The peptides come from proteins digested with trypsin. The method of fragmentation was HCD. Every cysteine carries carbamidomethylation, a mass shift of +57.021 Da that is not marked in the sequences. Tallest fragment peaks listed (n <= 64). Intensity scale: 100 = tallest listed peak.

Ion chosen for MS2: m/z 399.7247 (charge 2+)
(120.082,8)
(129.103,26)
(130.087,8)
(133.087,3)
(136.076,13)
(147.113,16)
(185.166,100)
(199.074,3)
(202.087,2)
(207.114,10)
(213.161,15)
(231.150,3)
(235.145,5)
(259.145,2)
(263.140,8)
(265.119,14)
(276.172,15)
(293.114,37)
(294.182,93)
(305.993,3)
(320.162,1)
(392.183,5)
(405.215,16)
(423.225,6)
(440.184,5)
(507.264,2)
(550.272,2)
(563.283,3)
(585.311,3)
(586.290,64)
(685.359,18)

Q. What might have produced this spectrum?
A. LVYQ(+0.98)FK, probability 99%

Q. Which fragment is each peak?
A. immonium F (120.082); y1-H2O (129.103); y1-NH3 (130.087); immonium Y (136.076); y1 (147.113); a2 (185.166); b2 (213.161); int(VY-CO) (235.145); int(VY) (263.140); int(YQ(+0.98)-CO) (265.119); y2-H2O (276.172); int(YQ(+0.98)) (293.114); y2 (294.182); int(VYQ(+0.98)) (392.183); y3-H2O (405.215); y3 (423.225); int(YQ(+0.98)F) (440.184); y4 (586.290); y5 (685.359)

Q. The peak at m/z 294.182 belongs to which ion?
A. At m/z 294.182 the ion is y2, which denotes the last 2 residues (FK), charge 1+.

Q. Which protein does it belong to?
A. ETS-related transcription factor Elf-1 (ELF1, P32519), residues 285 to 290 (other genes whose proteins hold it: 2).

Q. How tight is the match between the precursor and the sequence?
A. The theoretical m/z is 399.7234, which gives an error of +3.1 ppm.